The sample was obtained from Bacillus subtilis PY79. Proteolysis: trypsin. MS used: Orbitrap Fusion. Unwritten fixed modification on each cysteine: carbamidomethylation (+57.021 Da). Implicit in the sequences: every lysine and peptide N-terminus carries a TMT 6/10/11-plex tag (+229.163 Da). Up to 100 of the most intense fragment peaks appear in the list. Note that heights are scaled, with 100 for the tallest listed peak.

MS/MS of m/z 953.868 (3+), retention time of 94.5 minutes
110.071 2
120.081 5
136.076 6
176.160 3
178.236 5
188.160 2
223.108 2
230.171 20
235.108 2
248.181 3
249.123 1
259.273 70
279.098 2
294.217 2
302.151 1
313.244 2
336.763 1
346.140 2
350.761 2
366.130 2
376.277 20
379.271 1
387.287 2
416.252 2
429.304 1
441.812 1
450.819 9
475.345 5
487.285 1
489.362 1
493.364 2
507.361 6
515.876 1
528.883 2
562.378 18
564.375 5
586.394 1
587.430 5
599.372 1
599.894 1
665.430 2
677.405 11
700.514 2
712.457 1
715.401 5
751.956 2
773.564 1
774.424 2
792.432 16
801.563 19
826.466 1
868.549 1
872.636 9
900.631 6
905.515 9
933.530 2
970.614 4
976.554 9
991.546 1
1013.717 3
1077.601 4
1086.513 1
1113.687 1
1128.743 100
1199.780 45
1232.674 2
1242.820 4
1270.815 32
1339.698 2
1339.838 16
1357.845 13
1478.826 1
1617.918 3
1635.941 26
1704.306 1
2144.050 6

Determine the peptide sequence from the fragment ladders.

Converting the precursor at m/z 953.868 (3+) to neutral mass gives 2858.582 Da.

We read the y series from the C-terminus, starting from water plus a proton (19.018):
y1 376.277: +357.259 = K(+229.16)
y2 475.345: +99.068 = V
y3 562.378: +87.033 = S
y4 677.405: +115.027 = D
y5 792.432: +115.027 = D
y6 905.515: +113.083 = L/I
y7 976.554: +71.039 = A
y8 1077.601: +101.047 = T
y10 1339.698: +262.097 = possibly D + F, or M + M
Remaining mass between the last y ion and MH+: 1519.89 = an unresolved gap

Start at 1.007 (a proton) and follow the b series from the N-terminus:
b1 587.430: +586.423 = K(+229.16) with the terminal +229.16
b2 700.514: +113.084 = L/I
b3 801.563: +101.049 = T
b4 900.631: +99.068 = V
b5 1013.717: +113.086 = L/I
b6 1128.743: +115.026 = D
b7 1199.780: +71.037 = A
b8 1270.815: +71.035 = A
b9 1357.845: +87.030 = S
b11 1635.941: +278.096 = possibly D + Y, or F + M

b 1357.845 plus y 1339.698 differs from the neutral mass plus two protons by 163.05 = Y
b 1635.941 plus y 1339.698 differs from the neutral mass plus two protons by 115.04 = D
b 1635.941 plus y 1077.601 differs from the neutral mass plus two protons by 147.05 = F

The assignment is KLTVLDAASYDFTAIDDSVK, and calculation gives its mass as 2858.589 Da. Caveat: nothing in these steps tells L from I.

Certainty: high
Peak labels:
immonium F	120.081
immonium Y	136.076
intact tag	230.171
int. FT	249.123
int. YD	279.098
b1(2+)	294.217
b2(2+)	350.761
int. SYD	366.130
y1	376.277
b4-H2O(2+)	441.812
b4(2+)	450.819
y2	475.345
b5(2+)	507.361
y3	562.378
b1	587.430
y4	677.405
b2	700.514
b10-H2O(2+)	751.956
a3	773.564
y5-H2O	774.424
y5	792.432
b3	801.563
a4	872.636
b4	900.631
y6	905.515
b13-H2O(2+)	933.530
y7	976.554
b5	1013.717
y8	1077.601
b6	1128.743
b7	1199.780
a8	1242.820
b8	1270.815
y10	1339.698
b9-H2O	1339.838
b9	1357.845
b11-H2O	1617.918
b11	1635.941